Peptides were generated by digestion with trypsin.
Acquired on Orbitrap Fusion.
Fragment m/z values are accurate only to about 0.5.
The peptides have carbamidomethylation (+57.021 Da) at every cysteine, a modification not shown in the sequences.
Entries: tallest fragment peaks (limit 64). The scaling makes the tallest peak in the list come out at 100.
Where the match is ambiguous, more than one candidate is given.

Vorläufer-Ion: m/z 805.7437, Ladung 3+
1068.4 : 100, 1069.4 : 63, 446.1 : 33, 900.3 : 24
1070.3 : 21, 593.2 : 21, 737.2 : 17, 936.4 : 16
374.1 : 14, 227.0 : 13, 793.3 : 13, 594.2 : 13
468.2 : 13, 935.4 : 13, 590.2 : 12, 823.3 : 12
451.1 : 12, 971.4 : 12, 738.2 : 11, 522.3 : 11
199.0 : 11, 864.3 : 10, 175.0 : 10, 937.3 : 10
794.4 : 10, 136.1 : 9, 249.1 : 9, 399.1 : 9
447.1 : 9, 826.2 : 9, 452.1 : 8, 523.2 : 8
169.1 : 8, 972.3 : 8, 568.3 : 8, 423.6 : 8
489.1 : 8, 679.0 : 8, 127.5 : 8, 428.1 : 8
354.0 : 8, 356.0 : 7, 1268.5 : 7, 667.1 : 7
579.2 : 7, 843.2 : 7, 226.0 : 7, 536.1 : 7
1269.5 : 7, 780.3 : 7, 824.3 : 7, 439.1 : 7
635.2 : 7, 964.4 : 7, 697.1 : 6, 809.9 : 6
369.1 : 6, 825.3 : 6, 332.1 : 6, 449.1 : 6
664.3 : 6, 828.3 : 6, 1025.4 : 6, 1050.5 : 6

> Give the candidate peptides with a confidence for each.
YLGDSVTQAVITVPAYFTDAQR, probability 0.99

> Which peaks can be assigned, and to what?
136.1 (Imm-Y), 175.0 (y1), 249.1 (a2), 356.0 (y3-H2O), 374.1 (y3), 449.1 (b4), 451.1 (y7++), 468.2 (b9++), 489.1 (y4), 536.1 (b5), 590.2 (y5), 635.2 (b6), 737.2 (y6), 864.3 (b8), 900.3 (y7), 935.4 (b9), 971.4 (y8), 972.3 (y8 isotope), 1068.4 (y9), 1069.4 (y9 isotope), 1268.5 (y11), 1269.5 (y11 isotope)

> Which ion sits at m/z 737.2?
That's y6 at m/z 737.2, in other words the last 6 residues (FTDAQR), charge 1+.

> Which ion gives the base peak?
That's y9 at m/z 1068.4, in other words the last 9 residues (PAYFTDAQR), charge 1+.